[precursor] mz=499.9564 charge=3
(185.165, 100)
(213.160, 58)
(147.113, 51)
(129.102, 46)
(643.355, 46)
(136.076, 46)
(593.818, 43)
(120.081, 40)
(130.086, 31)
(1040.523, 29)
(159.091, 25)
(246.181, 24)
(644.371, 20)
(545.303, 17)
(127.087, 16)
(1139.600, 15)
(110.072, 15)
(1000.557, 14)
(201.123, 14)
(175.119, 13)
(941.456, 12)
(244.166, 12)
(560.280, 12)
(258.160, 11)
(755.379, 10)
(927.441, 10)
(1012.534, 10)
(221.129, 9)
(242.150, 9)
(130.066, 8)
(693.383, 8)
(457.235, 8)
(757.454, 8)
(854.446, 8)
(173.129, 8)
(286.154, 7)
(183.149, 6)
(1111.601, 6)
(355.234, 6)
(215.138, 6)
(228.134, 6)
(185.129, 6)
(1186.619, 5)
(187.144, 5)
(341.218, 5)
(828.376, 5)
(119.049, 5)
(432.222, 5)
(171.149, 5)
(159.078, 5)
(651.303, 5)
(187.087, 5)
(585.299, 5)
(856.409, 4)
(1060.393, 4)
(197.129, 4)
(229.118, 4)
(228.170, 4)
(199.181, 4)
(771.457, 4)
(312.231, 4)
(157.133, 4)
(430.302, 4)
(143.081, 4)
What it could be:
1) LVVWGGNRGEALVK [99%]
Chemical formula: C68H112N20O18
Monoisotopic mass: 1496.8463 Da
Precursor error: +0.7 ppm
Matched intensity: 54%
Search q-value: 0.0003
Neutral mass: 1496.847 Da
Marked peaks:
y1-H2O 129.102
y1-NH3 130.086
y1 147.113
internal AL-CO 157.133
Imm-W 159.091
internal AL 185.129
a2 185.165
b2 213.160
y2-H2O 228.170
y2 246.181
internal VW-CO 258.160
internal VW 286.154
b3 312.231
y4 430.302
y11-NH3++ 585.299
y11++ 593.818
y12++ 643.355
y10 1000.557
a11 1111.601
b11 1139.600
y11 1186.619

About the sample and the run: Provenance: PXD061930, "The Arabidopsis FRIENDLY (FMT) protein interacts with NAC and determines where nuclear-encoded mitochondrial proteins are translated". The material is from Arabidopsis thaliana. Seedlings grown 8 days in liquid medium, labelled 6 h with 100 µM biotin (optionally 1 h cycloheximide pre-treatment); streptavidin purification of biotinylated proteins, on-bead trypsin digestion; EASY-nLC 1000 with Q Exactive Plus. Sample details: material: seedlings; time: 8 days growth, 6 h biotin labelling; medium: liquid medium; extract: streptavidin-purified biotinylated proteins, on-bead trypsin digest. Peptides were produced with trypsin as the protease. Instrument = Q Exactive Plus.